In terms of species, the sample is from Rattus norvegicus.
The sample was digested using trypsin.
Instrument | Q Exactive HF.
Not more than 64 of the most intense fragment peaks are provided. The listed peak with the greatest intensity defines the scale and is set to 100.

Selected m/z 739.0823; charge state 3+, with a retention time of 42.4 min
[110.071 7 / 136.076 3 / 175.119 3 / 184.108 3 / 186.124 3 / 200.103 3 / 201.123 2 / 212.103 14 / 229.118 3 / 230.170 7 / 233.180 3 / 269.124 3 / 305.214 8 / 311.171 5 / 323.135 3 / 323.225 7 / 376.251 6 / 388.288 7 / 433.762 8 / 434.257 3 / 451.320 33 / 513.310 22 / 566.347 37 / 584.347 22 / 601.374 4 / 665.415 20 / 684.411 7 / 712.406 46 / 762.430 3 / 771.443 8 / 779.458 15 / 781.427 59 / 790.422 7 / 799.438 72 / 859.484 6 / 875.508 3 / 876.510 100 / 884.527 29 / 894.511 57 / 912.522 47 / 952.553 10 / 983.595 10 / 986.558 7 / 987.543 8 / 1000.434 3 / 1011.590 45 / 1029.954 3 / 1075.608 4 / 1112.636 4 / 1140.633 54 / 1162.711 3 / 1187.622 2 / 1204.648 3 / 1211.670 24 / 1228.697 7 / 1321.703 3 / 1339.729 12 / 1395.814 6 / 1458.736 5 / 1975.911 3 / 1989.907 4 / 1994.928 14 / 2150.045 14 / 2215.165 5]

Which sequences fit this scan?
(+304.21)-AHAQSLVEAQPNVDK(+304.21)
Confidence in the match: 99%
Also possible: nothing close

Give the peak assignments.
110.071 -> immonium H; 184.108 -> internal PN-CO; 200.103 -> internal AQ; 201.123 -> internal SL; 212.103 -> internal PN; 229.118 -> internal VE; 305.214 -> tag ion; 311.171 -> internal PNV; 376.251 -> b1+; 451.320 -> y1+; 513.310 -> b2+; 566.347 -> y2+; 584.347 -> b3+; 665.415 -> y3+; 684.411 -> a4+; 712.406 -> b4+; 762.430 -> y4-NH3+; 771.443 -> a5+; 779.458 -> y4+; 781.427 -> b5-H2O+; 799.438 -> b5+; 859.484 -> y5-NH3+; 876.510 -> y5+; 884.527 -> a6+; 894.511 -> b6-H2O+; 912.522 -> b6+; 983.595 -> a7+; 986.558 -> y6-H2O+; 987.543 -> y6-NH3+; 1011.590 -> b7+; 1075.608 -> y7+; 1112.636 -> a8+; 1140.633 -> b8+; 1187.622 -> y8-NH3+; 1204.648 -> y8+; 1211.670 -> b9+; 1339.729 -> b10+

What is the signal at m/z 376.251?
The m/z 376.251 peak is b1+, meaning the first residue (A), charge 1+.